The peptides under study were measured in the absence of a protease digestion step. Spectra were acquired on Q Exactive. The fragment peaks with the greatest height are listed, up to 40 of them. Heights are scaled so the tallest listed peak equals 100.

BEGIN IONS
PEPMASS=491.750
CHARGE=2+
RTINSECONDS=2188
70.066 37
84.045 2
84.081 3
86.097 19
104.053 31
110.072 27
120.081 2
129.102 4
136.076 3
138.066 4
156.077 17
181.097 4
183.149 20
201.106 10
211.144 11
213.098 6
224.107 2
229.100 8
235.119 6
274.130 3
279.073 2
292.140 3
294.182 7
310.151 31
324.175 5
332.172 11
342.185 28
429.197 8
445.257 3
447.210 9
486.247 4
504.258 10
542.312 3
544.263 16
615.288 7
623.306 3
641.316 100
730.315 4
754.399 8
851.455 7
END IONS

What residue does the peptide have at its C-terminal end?
The residue is histidine (H).

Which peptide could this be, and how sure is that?
MPLPPHPGH (0.99)

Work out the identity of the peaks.
70.066 (imm P) | 86.097 (imm L/I) | 104.053 (imm M) | 110.072 (imm H) | 138.066 (y1-H2O) | 156.077 (y1) | 183.149 (int. PL-CO) | 201.106 (a2) | 211.144 (int. PL) | 213.098 (y2) | 224.107 (y4++) | 229.100 (b2) | 235.119 (int. PH) | 292.140 (y3-H2O) | 310.151 (y3) | 324.175 (b3-H2O) | 332.172 (int. PPH) | 342.185 (b3) | 429.197 (y4-H2O) | 445.257 (int. LPPH) | 447.210 (y4) | 486.247 (int. PPHPG) | 542.312 (int. PLPPH) | 544.263 (y5) | 641.316 (y6) | 754.399 (y7) | 851.455 (y8)